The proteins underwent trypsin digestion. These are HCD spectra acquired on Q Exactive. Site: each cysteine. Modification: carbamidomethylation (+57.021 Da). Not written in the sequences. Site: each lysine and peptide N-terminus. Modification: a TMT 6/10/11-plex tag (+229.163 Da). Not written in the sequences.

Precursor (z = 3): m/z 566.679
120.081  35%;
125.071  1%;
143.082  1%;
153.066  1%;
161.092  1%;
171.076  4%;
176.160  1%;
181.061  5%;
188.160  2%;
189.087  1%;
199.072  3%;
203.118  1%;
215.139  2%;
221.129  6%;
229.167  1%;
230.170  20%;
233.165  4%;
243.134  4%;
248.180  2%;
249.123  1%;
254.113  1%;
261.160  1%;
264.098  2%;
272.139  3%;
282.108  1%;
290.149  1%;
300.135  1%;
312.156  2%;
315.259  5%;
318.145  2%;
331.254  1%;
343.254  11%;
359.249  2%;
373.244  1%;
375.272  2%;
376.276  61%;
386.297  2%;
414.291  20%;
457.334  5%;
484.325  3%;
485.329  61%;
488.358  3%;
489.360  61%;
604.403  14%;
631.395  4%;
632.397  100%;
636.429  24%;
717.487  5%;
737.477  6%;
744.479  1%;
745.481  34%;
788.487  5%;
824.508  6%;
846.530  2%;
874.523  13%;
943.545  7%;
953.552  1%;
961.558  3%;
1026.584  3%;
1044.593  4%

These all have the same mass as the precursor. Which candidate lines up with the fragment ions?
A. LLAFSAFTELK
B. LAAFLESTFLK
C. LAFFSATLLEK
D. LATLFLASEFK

The answer is B, LAAFLESTFLK.

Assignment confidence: 0.99
Peaks accounted for: 376.28 y1, 489.36 y2, 636.43 y3, 737.48 y4, 824.51 y5, 953.55 y6, 343.25 b1, 414.29 b2, 485.33 b3, 632.40 b4, 745.48 b5, 874.52 b6, 961.56 b7, 359.25 y1-17, 943.55 b7-18, 1044.59 b8-18, 315.26 a1, 386.30 a2, 457.33 a3, 604.40 a4, 717.49 a5, 846.53 a6, 143.08 internal AA, 161.09 internal ST-28, 171.08 internal ST-18, 189.09 internal ST, 215.14 internal LE-28, 221.13 internal TF-28, 233.17 internal FL-28, 243.13 internal LE, 249.12 internal TF, 261.16 internal FL, 290.15 internal AAF, 120.08 imm F, 230.17 tag ion